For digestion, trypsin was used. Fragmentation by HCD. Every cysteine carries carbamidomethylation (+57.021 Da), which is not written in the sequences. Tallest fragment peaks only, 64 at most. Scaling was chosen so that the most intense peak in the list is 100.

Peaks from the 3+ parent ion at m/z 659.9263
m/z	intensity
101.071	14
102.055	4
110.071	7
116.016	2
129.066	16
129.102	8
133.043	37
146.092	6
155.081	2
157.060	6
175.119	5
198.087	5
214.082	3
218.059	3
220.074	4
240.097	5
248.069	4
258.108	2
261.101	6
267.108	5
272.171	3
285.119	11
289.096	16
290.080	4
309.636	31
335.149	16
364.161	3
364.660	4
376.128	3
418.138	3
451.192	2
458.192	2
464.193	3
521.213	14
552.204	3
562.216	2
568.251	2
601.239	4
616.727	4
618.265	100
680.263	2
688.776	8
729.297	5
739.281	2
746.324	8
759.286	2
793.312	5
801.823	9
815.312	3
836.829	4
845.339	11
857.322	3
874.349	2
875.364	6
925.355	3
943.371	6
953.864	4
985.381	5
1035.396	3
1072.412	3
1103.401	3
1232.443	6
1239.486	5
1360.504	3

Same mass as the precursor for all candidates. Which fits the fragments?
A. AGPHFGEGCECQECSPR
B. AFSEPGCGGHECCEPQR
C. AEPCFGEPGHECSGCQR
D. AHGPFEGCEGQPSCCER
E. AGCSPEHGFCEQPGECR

E, that is, AGCSPEHGFCEQPGECR.

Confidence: secure
Peak labels:
* 175.119 = y1 +R
* 335.149 = y2 +C
* 464.193 = y3 +E
* 521.213 = y4 +G
* 618.265 = y5 +P
* 309.636 = y5^2+
* 746.324 = y6 +Q
* 875.364 = y7 +E
* 1035.396 = y8 +C
* 1239.486 = y10 +GF
* 688.776 = y11^2+ +H
* 801.823 = y13^2+ +PE
* 845.339 = y14^2+ +S
* 925.355 = y15^2+ +C
* 953.864 = y16^2+ +G
* 129.066 = b2 +AG
* 289.096 = b3 +C
* 376.128 = b4 +S
* 739.281 = b7 +PEH
* 943.371 = b9 +GF
* 1103.401 = b10 +C
* 552.204 = b10^2+
* 1232.443 = b11 +E
* 616.727 = b11^2+
* 1360.504 = b12 +Q
* 601.239 = y5-NH3
* 364.660 = y6-H2O^2+
* 680.263 = y11-NH3^2+
* 793.312 = y13-NH3^2+
* 836.829 = y14-NH3^2+
* 101.071 = a2
* 261.101 = a3
* 155.081 = int. PG
* 218.059 = int. GC
* 220.074 = int. CS-CO
* 240.097 = int. EQ-H2O
* 248.069 = int. CS
* 258.108 = int. EQ
* 267.108 = int. EH
* 290.080 = int. CE
* 364.161 = int. PEH
* 418.138 = int. CEQ
* 451.192 = int. SPEH
* 568.251 = int. PEHGF
* 102.055 = imm(E)
* 110.071 = imm(H)
* 133.043 = imm(C(cam))